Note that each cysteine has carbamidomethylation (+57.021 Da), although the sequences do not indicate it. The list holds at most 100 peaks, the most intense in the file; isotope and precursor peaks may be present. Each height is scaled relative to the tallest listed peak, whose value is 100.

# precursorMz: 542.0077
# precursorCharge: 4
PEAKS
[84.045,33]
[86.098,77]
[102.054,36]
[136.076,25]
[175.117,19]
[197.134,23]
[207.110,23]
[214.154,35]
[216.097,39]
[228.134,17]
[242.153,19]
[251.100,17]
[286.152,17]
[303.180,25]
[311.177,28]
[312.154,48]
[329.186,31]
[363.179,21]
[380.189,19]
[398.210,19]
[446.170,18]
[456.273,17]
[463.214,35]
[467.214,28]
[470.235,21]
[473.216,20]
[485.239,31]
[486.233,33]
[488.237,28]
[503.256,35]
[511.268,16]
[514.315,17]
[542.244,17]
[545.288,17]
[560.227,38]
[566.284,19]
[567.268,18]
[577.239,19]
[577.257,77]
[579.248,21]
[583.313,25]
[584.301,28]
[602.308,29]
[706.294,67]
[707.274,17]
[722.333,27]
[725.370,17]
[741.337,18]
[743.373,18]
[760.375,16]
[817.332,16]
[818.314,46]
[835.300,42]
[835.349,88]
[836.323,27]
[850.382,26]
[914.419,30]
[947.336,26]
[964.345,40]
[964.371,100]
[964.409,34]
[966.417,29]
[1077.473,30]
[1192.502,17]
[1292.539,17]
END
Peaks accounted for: y(1)+ +R = 175.12, y(2)+ +Q = 303.18, y(3)+ +C = 463.21, y(4)+ +N = 577.26, y(5)+ +E = 706.29, y(6)+ +E = 835.35, y(7)+ +E = 964.37, y(8)+ +I = 1077.47, y(10)+ +TN = 1292.54, b(2)+ +QL = 242.15, b(3)+ +S = 329.19, b(5)+ +SS = 503.26, b(6)+ +V = 602.31, b(8)+ +TG = 760.38, y(2)-NH3+ = 286.15, y(4)-NH3+ = 560.23, y(6)-H2O+ = 817.33, y(6)-NH3+ = 818.31, y(7)-NH3+ = 947.34, b(3)-H2O+ = 311.18, b(3)-NH3+ = 312.15, b(4)-H2O+ = 398.21, b(5)-H2O+ = 485.24, b(5)-NH3+ = 486.23, b(6)-H2O+ = 584.30, b(8)-NH3+ = 743.37, a(2)+ = 214.15, internal-NI = 228.13, imm(E-H2O) = 84.05, imm(L/I) = 86.10
Sequence: QLSSSVTGLTNIEEENCQR
Estimated confidence: 99%
Monoisotopic mass: 2164.0066 Da | Precursor error: -2.3 ppm | Cleavages seen: 14 of 18 | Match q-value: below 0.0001

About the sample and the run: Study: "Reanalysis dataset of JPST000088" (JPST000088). Sample species: Homo sapiens. The digest was prepared with trypsin. MS instrument: TripleTOF 5600.